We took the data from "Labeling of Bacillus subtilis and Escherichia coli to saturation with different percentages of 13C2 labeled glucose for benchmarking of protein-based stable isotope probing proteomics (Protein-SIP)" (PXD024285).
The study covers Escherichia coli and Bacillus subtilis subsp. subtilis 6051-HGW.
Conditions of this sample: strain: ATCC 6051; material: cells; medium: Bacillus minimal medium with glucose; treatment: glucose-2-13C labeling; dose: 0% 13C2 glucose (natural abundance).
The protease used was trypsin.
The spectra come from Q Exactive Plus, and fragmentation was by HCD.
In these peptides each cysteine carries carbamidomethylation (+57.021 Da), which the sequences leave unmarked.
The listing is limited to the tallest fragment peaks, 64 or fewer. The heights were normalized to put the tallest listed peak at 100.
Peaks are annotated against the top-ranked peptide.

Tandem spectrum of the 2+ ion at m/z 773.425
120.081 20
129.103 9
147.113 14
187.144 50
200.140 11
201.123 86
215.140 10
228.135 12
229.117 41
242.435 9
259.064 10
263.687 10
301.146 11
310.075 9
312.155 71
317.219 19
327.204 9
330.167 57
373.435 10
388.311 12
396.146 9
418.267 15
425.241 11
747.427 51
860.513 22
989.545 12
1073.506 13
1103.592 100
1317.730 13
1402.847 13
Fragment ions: 147.11 (y1 +K), 317.22 (y3 +GI), 418.27 (y4 +T), 747.43 (y7 +SEI), 860.51 (y8 +L), 989.55 (y9 +E), 1103.59 (y10 +N), 1317.73 (y12 +TI), 229.12 (b2 +DI), 330.17 (b3 +T), 129.10 (y1-H2O), 312.16 (b3-H2O), 425.24 (b4-H2O), 201.12 (a2), 187.14 (int. IT-CO), 200.14 (int. IN-CO), 215.14 (int. IT), 228.14 (int. IN)
Ranked matches: {"DITINELSEITGIK": "very high, 99%"}
Calculated mass: 1544.8298 Da
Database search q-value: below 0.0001
Protein match: SPbeta prophage-derived uncharacterized HTH-type transcriptional regulator YopS (yopS, O34766)
Neutral mass: 1544.835 Da
Residues the ladder does not order: D1-I2, S8-I10, G12-I13